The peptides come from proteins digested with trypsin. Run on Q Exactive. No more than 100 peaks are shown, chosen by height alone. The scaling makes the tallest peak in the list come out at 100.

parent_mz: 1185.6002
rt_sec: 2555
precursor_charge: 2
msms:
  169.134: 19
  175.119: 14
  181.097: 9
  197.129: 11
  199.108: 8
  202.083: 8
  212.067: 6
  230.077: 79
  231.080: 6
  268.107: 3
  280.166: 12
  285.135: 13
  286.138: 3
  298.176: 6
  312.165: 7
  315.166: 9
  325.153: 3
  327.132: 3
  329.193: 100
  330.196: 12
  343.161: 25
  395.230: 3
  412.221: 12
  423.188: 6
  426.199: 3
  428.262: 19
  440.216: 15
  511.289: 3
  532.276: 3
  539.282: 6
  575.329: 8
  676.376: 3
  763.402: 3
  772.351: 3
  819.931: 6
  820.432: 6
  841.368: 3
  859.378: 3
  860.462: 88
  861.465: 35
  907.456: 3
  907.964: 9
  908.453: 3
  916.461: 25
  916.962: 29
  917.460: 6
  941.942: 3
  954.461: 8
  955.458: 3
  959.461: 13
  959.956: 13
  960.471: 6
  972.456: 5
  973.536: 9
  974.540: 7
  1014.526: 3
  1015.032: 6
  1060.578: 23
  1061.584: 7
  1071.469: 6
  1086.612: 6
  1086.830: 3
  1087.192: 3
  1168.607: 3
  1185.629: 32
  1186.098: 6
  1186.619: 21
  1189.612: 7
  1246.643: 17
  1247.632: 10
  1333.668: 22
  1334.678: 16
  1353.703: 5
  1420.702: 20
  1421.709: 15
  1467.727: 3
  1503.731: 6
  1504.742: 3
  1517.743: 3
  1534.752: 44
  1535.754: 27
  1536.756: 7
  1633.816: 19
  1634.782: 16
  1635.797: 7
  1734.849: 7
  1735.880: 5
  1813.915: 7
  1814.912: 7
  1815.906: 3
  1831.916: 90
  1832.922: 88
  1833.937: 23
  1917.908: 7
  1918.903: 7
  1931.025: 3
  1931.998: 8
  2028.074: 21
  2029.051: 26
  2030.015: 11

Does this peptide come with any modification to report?
No.

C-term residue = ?
The residue is arginine (R).

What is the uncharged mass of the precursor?
The neutral mass is 2369.186 Da, from (m/z − 1.00728) × 2.

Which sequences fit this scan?
DNIPVPTVNSSGESLPSTFVPGR
Confidence: very strong, 99%

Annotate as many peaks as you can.
int(PV-CO) at 169.134; y1 at 175.119; int(PT-H2O) at 181.097; int(PV) at 197.129; int(PT) at 199.108; a2 at 202.083; b2-H2O at 212.067; b2 at 230.077; b2 isotope at 231.080; int(VPT-H2O) at 280.166; int(PST) at 286.138; int(VPT) at 298.176; y3-NH3 at 312.165; a3 at 315.166; b3-H2O at 325.153; y3 at 329.193; y3 isotope at 330.196; b3 at 343.161; int(PVPT) at 395.230; a4 at 412.221; b4-NH3 at 423.188; y4 at 428.262; b4 at 440.216; a5 at 511.289; int(PSTFV) at 532.276; b5 at 539.282; y5 at 575.329; y6 at 676.376; y7 at 763.402; y8 at 860.462; y8 isotope at 861.465; y18-H2O 2+ at 907.456; y18 2+ at 916.461; y18 2+ isotope at 916.962; y18 2+ 2nd isotope at 917.460; y9 at 973.536; y9 isotope at 974.540; y20 2+ at 1014.526; y20 2+ isotope at 1015.032; y10 at 1060.578; y10 isotope at 1061.584; y11 at 1189.612; y12 at 1246.643; y13 at 1333.668; y13 isotope at 1334.678; y14 at 1420.702; y14 isotope at 1421.709; y15 at 1534.752; y15 isotope at 1535.754; y15 2nd isotope at 1536.756; y16 at 1633.816; y17 at 1734.849; y18-H2O at 1813.915; y18-H2O isotope at 1814.912; y18-H2O 2nd isotope at 1815.906; y18 at 1831.916; y18 isotope at 1832.922; y18 2nd isotope at 1833.937